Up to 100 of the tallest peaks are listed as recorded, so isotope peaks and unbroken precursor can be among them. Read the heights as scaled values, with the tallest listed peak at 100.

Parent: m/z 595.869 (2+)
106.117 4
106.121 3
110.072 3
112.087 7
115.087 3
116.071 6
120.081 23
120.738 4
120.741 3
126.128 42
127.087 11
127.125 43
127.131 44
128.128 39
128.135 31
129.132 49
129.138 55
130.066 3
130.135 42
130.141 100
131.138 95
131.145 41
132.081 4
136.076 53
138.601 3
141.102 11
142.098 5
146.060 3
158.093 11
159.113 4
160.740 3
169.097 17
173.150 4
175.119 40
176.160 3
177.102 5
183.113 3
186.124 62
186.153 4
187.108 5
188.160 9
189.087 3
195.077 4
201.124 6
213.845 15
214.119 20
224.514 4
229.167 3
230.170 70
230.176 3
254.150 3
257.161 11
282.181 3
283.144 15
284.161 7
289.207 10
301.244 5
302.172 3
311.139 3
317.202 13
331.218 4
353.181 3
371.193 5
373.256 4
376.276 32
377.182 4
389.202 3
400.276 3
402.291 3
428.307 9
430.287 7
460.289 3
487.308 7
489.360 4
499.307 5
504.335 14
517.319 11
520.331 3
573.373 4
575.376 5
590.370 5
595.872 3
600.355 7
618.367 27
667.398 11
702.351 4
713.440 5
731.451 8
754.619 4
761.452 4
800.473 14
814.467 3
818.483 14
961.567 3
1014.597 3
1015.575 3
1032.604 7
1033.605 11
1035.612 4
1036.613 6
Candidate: (tmt)-SISTISVVR (0.99)
Modified residues: a TMT 6/10/11-plex tag on the N-terminus
Monoisotopic mass: 1189.7233 Da
Share of listed intensity explained: 63%
Backbone bonds with an ion: 7 of 8
Neutral mass: 1189.723 Da
Peaks accounted for: imm R-NH3 = 112.087; tag reporter = 126.128; tag reporter = 127.125; tag reporter = 127.131; tag reporter = 128.128; tag reporter = 128.135; tag reporter = 129.132; tag reporter = 129.138; tag reporter = 130.135; tag reporter = 130.141; tag reporter = 131.138; tag reporter = 131.145; y1-NH3 = 158.093; y1 = 175.119; intact tag = 230.170; y2-NH3 = 257.161; internal IST-H2O = 284.161; a1 = 289.207; internal IST = 302.172; b1 = 317.202; y3 = 373.256; internal STIS = 389.202; a2 = 402.291; b2 = 430.287; y4 = 460.289; b3-H2O = 499.307; b3 = 517.319; y5 = 573.373; a4 = 590.370; prec++ = 595.872; b4-H2O = 600.355; b4 = 618.367; b5-H2O = 713.440; b5 = 731.451; y7 = 761.452; b6-H2O = 800.473; b6 = 818.483

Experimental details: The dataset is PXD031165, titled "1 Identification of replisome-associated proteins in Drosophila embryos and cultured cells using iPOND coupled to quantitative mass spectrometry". Sample organism: Drosophila melanogaster. Conditions of this sample: material: whole embryos; time: 3-5 h after egg laying (post-MZT); extract: iPOND streptavidin pull-down of EdU-labelled nascent chromatin; multiplexed conditions: EdU pulse and thymidine chase replicates. Proteins were cut into peptides with trypsin. Acquired with HCD fragmentation.